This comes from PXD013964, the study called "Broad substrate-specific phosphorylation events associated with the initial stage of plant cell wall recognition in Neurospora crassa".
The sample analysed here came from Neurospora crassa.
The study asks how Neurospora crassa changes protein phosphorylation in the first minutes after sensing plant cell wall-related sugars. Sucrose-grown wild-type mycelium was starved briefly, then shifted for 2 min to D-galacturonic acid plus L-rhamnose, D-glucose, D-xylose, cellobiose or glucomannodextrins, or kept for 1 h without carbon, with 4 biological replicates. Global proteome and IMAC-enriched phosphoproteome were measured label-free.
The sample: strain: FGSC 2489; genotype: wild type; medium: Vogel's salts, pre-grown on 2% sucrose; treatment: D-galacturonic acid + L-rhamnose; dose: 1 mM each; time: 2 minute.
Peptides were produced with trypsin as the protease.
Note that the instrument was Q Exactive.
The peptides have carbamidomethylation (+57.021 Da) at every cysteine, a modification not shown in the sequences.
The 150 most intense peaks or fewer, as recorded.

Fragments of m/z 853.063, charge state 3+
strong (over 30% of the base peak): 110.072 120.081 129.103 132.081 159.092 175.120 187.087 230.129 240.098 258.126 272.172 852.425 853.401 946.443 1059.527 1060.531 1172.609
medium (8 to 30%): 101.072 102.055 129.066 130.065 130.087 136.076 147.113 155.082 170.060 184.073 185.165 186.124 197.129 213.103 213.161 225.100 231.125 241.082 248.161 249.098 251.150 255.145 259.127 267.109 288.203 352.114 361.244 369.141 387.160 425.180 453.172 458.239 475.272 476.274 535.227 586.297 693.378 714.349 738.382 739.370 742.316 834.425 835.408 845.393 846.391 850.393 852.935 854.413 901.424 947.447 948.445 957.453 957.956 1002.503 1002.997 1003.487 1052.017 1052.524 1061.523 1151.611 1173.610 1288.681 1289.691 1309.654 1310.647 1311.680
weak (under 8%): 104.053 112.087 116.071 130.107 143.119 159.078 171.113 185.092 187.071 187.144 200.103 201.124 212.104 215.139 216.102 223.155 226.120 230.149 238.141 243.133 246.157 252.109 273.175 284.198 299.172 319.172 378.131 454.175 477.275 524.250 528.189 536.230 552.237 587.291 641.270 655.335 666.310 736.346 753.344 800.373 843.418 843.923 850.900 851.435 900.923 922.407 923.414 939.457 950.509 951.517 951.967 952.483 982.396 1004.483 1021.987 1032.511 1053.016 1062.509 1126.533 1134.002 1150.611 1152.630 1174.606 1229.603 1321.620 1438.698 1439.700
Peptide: AWEQELTTCEHILTMQQGEPR - confident
Modifications: only the fixed ones | Monoisotopic mass: 2556.1737 Da | Backbone bonds with an ion: 17 of 20 | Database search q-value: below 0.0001 | Protein: Ubiquitin carboxyl-terminal hydrolase (NCU05777, Q7S5R6) | Location: 145-165
Fragment ions: b2 (258.126), y9 (1059.527), H immonium (110.072), a2 (230.129), y2 (272.172), y8 (946.443), y1 (175.120), y9 isotope (1060.531), W immonium (159.092), y10 (1172.609), y6 (714.349), y7 (845.393), y8 isotope (947.447), y11 (1309.654), int(EH) (267.109), b3 (387.160), y10 isotope (1173.610), y4 (458.239), y5 (586.297), y7 isotope (846.391), y2-NH3 (255.145), E immonium (102.055), y16++ (957.453), y8 2nd isotope (948.445), b2 isotope (259.127), int(LT-H2O) (197.129), y11 isotope (1310.647), Q immonium (101.072), y16++ isotope (957.956), int(HI) (251.150), int(EH-H2O) (249.098), y14++ (850.393), y15++ isotope (901.424), y12 (1438.698), y2 isotope (273.175), R-NH3 immonium (112.087), y15++ (900.923), int(GE) (187.071), int(TCEH) (528.189), int(LT) (215.139), y10 2nd isotope (1174.606), int(HI-CO) (223.155), int(GE-CO) (159.078), b15++ (922.407), int(LT-CO) (187.144), y11++ (655.335), y14++ isotope (850.900), int(EL) (243.133), M immonium (104.053), y17++ (1021.987), y12 isotope (1439.700)